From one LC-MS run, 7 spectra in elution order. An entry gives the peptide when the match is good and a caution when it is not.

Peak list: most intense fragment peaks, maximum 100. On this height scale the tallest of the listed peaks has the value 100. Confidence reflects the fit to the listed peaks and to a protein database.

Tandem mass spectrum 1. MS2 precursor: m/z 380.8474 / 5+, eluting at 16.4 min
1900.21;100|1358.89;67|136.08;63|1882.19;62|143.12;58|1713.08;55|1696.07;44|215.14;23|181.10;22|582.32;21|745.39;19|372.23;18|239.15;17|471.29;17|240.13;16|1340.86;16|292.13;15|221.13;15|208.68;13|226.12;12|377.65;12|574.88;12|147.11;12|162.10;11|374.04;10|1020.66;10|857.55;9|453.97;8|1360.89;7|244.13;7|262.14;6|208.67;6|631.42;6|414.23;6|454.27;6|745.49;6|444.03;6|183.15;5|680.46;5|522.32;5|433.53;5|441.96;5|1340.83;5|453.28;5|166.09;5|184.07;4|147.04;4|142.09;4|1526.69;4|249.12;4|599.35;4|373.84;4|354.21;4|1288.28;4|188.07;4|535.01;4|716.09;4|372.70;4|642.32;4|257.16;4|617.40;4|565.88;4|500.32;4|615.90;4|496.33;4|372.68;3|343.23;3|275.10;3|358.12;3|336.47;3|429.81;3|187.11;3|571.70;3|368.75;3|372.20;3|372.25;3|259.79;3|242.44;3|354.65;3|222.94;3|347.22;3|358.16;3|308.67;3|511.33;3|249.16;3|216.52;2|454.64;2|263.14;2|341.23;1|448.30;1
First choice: GLKDKPLKFKKVKKDK (99%)
Mods: none | Calculated mass: 1899.2033 Da
Assigned peaks: p (1900.21), y11 (1358.89), a2 (143.12), y14-17 (1713.08), y3-18 (372.23), internal VKKD (471.29), y9^2 (574.88), y1 (147.11), y8 (1020.66), y2-18 (244.13), y2 (262.14), y10^2 (631.42), b4 (414.23), internal DKPL (454.27), y6 (745.49), y5 (617.40), y9-18^2 (565.88), y4-18 (500.32), y12^3 (496.33), y3-17^2 (187.11)

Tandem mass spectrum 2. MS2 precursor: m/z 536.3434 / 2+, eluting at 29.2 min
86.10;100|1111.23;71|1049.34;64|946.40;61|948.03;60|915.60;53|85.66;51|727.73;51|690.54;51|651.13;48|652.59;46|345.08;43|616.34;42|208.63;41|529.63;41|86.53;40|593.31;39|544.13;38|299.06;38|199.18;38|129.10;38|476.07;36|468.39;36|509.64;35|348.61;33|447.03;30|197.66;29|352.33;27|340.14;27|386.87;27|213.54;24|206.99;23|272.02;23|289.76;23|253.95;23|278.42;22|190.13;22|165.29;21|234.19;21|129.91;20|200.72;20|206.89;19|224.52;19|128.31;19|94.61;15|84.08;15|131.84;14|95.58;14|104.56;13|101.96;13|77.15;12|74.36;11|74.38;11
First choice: none found

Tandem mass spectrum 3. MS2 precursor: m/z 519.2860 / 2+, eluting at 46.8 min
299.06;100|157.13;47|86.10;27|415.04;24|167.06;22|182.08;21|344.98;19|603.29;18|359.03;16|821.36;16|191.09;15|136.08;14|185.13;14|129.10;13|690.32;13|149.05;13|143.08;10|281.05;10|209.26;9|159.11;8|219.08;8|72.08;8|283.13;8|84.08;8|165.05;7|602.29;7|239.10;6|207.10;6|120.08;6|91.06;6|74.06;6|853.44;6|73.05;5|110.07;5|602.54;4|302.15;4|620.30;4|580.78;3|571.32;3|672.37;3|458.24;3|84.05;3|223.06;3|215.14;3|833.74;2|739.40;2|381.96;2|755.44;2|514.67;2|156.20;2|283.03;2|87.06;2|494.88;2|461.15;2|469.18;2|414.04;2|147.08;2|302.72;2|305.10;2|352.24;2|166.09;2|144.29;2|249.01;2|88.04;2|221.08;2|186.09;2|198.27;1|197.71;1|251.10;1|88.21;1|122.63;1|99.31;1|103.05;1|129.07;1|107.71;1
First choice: AINSKQLTY (55%)
Assigned peaks: a2 (157.13), imm L/I (86.10), y1 (182.08), imm Y (136.08), b2 (185.13), y2 (283.13), imm K-17 (84.08), imm T (74.06), y7 (853.44), internal NSKQ (458.24), imm Q-17 (84.05), y6 (739.40), b7 (755.44), imm N (87.06)

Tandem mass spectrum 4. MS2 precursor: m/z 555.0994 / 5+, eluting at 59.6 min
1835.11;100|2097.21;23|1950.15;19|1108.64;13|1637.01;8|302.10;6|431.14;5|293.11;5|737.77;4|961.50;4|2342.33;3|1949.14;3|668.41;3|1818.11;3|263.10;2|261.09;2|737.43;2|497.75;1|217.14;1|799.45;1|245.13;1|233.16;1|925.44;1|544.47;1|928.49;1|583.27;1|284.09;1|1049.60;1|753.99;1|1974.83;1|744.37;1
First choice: (+42.01)-SGDEMIFDPTMSKKKKKKKKPFM (90%)
Mods: acetylation on the N-terminus | Calculated mass: 2770.4584 Da
Assigned peaks: y15 (1835.11), y17 (2097.21), y16 (1950.15), y13 (1637.01), b3 (302.10), b4 (431.14), internal FD (263.10), internal EM (261.09), y18^3 (737.43), internal MI-28 (217.14), internal MI (245.13), b3-18 (284.09)

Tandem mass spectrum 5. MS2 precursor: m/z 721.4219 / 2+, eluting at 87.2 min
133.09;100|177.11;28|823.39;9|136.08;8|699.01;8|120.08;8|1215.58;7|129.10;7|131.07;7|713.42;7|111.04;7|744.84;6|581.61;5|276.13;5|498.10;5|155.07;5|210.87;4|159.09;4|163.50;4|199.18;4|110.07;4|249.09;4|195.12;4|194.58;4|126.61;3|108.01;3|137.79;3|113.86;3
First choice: no reliable match

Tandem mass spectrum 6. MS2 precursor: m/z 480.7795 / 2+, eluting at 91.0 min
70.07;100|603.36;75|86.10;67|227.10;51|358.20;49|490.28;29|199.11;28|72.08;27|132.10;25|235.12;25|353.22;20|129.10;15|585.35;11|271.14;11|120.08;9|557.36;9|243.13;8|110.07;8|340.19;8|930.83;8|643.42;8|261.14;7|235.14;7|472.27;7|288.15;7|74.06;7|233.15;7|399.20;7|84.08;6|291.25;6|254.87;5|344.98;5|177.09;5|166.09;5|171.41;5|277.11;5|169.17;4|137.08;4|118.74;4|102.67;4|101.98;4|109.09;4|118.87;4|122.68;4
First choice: HPALAIPEL (95%)
Mods: none | Calculated mass: 959.5440 Da
Assigned peaks: imm P (70.07), b6 (603.36), imm L/I (86.10), internal PE (227.10), y3 (358.20), b5 (490.28), internal PE-28 (199.11), y1 (132.10), b2 (235.12), internal PALA (353.22), b6-18 (585.35), y2-18 (243.13), imm H (110.07), y3-18 (340.19), y2 (261.14), p-17^2 (472.27), b3-18 (288.15)

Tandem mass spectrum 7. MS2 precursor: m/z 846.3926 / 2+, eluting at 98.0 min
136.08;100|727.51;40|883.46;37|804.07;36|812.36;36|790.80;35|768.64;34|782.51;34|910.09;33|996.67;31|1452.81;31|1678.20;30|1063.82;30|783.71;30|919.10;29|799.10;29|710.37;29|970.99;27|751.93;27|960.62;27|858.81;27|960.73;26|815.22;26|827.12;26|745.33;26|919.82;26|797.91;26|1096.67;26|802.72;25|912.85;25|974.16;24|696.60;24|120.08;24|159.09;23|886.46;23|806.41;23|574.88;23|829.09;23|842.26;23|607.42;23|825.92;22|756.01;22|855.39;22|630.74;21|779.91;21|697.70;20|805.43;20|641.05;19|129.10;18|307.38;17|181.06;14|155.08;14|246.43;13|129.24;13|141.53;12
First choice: none found

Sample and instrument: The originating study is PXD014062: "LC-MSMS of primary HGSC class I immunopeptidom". The sample is from Homo sapiens. Experimental condition: material: ovarian tumor tissue; clinical group: high-grade serous ovarian carcinoma; extract: MHC class I immunoprecipitated peptides (W6/32). A protease was not used on the sample before the peptides were measured. Spectra from Q Exactive HF.